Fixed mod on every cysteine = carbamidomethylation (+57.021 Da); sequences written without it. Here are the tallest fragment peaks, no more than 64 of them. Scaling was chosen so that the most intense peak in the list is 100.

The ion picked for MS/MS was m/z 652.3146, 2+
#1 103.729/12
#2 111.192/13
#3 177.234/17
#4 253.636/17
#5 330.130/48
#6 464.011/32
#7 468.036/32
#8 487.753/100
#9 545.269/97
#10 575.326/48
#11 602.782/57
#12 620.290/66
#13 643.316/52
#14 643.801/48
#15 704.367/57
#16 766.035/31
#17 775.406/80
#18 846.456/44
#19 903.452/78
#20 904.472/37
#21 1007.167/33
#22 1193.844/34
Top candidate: VDDAGAAESQRGK (99%)
Modified residues: none
Elemental formula: C51H86N18O22
Precursor mass error: -1.3 ppm
Matched intensity: 57%
Precursor neutral mass: 1302.615 Da
Peaks accounted for:
575.326 y5
704.367 y6 +E
775.406 y7 +A
487.753 y10++ +AGA
545.269 y11++ +D
602.782 y12++ +D
330.130 b3 +VDD
643.316 precursor-H2O++
643.801 precursor-NH3++

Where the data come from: Sample conditions: run type: standard. Fragmentation used: HCD. No biological sample was used; the peptides were synthesised.